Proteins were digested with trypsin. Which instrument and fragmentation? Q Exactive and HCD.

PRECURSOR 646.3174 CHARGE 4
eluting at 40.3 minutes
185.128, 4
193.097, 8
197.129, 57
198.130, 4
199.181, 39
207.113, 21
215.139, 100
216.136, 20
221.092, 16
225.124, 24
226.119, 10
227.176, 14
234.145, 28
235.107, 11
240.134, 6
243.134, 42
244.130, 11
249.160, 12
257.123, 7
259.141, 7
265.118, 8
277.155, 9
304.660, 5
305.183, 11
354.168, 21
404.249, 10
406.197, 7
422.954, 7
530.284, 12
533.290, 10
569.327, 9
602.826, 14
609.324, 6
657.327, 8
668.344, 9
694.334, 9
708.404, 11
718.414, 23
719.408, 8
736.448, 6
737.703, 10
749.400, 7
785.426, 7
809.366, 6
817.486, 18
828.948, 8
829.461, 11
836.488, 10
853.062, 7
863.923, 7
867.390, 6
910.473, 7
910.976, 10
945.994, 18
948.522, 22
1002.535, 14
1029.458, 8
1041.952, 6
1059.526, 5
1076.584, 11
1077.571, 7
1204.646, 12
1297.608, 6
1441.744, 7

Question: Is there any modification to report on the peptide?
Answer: Yes. Present: carbamidomethylation on K17.

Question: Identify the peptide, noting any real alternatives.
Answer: EIELEDKFENMGAQMVK[Carbamidomethyl]EVASK - 0.85

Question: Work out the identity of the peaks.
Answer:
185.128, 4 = unknown
193.097, 8 = unknown
197.129, 57 = unknown
198.130, 4 = unknown
199.181, 39 = unknown
207.113, 21 = unknown
215.139, 100 = a2
216.136, 20 = y2-H2O
221.092, 16 = unknown
225.124, 24 = b2-H2O
226.119, 10 = unknown
227.176, 14 = unknown
234.145, 28 = y2
235.107, 11 = unknown
240.134, 6 = unknown
243.134, 42 = b2
244.130, 11 = int DK
249.160, 12 = unknown
257.123, 7 = int GAQ
259.141, 7 = unknown
265.118, 8 = unknown
277.155, 9 = unknown
304.660, 5 = unknown
305.183, 11 = y3
354.168, 21 = b3-H2O
404.249, 10 = y4
406.197, 7 = unknown
422.954, 7 = unknown
530.284, 12 = y9-NH3++
533.290, 10 = y5
569.327, 9 = unknown
602.826, 14 = y11++
609.324, 6 = unknown
657.327, 8 = unknown
668.344, 9 = y12++
694.334, 9 = unknown
708.404, 11 = unknown
718.414, 23 = y6
719.408, 8 = unknown
736.448, 6 = unknown
737.703, 10 = y19+++
749.400, 7 = unknown
785.426, 7 = unknown
809.366, 6 = b14-NH3++
817.486, 18 = y7
828.948, 8 = unknown
829.461, 11 = unknown
836.488, 10 = unknown
853.062, 7 = unknown
863.923, 7 = unknown
867.390, 6 = unknown
910.473, 7 = unknown
910.976, 10 = unknown
945.994, 18 = unknown
948.522, 22 = y8
1002.535, 14 = unknown
1029.458, 8 = unknown
1041.952, 6 = unknown
1059.526, 5 = unknown
1076.584, 11 = y9
1077.571, 7 = unknown
1204.646, 12 = y11
1297.608, 6 = unknown
1441.744, 7 = unknown

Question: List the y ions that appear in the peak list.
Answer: y2, y3, y4, y5, y6, y7, y8, y9, y11, y12 and y19.

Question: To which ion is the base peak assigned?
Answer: m/z 215.139 represents a2, namely the first 2 residues (EI), charge 1+, minus CO.

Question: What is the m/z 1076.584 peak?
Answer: The annotation at m/z 1076.584 is y9, which stands for the last 9 residues (QMVKEVASK), charge 1+.